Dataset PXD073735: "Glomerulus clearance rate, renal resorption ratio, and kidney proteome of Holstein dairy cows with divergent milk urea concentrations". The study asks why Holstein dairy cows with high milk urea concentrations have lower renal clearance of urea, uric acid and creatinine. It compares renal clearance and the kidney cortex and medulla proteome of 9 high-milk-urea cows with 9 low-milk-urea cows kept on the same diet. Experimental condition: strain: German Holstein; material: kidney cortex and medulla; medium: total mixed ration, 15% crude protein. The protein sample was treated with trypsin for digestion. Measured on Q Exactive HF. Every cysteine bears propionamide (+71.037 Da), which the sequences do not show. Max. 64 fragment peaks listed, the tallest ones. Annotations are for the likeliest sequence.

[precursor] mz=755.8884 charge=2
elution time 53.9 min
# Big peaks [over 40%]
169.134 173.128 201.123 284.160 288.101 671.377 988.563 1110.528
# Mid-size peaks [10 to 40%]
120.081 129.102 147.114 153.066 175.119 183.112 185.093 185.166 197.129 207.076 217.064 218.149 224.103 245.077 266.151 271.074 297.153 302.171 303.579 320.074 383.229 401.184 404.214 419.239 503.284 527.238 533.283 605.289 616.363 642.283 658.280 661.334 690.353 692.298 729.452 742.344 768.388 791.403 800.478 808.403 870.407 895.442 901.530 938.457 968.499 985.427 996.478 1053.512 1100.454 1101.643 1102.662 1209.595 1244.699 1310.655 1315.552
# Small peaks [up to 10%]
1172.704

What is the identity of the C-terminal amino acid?
It is arginine (R).

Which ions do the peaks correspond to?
[(175.119, "y1"), (419.239, "y3"), (533.283, "y4"), (661.334, "y5"), (808.403, "y6"), (895.442, "y7"), (996.478, "y8"), (1053.512, "y9"), (1110.528, "y10"), (1209.595, "y11"), (1310.655, "y12"), (201.123, "b2"), (302.171, "b3"), (183.112, "b2-H2O"), (284.160, "b3-H2O"), (383.229, "b4-H2O"), (173.128, "a2"), (120.081, "Imm-F")]

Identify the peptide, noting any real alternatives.
- VTTVGGTSFQNPFR (prob. 0.99)

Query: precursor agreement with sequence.
Calculation gives m/z 755.8861, hence an error of +3.1 ppm.

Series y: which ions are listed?
y1, y3, y4, y5, y6, y7, y8, y9, y10, y11 and y12.

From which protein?
Tripeptidyl-peptidase 1 (TPP1, Q0V8B6), residues 385 to 398.

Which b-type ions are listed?
b2 and b3.